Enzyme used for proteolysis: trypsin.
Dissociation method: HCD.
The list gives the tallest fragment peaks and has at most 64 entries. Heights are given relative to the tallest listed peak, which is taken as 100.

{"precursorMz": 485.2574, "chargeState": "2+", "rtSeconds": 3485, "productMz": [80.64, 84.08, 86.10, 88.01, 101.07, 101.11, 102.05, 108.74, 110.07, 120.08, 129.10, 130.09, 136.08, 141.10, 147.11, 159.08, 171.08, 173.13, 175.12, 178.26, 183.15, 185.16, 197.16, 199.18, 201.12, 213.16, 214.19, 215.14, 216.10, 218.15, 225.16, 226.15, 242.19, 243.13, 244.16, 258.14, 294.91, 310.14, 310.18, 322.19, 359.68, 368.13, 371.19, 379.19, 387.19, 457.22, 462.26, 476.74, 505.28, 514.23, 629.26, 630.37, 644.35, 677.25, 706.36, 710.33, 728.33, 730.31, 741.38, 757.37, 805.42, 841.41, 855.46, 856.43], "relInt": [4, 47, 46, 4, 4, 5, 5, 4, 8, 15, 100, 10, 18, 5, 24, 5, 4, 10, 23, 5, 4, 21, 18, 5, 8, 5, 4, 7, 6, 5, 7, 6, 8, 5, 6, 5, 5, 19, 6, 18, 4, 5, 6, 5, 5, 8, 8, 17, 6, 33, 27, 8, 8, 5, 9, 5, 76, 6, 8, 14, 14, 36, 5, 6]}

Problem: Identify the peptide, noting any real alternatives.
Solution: KIVDGFM(diox)K
ID confidence: strong
Close rivals: none found

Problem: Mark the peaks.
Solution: 84.08 is Imm-K-NH3 | 86.10 is Imm-L/I | 101.11 is a1 | 120.08 is Imm-F | 129.10 is y1-H2O | 130.09 is y1-NH3 | 147.11 is y1 | 185.16 is int(IV-CO) | 213.16 is int(IV) | 214.19 is a2 | 225.16 is b2-NH3 | 242.19 is b2 | 310.14 is y2 | 368.13 is int(GFM(diox)) | 457.22 is y3 | 476.74 is precursor-NH3(2+) | 514.23 is y4 | 629.26 is y5 | 710.33 is y6-H2O | 728.33 is y6 | 841.41 is y7

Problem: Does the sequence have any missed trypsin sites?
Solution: The chain stayed uncut after K1, which makes 1.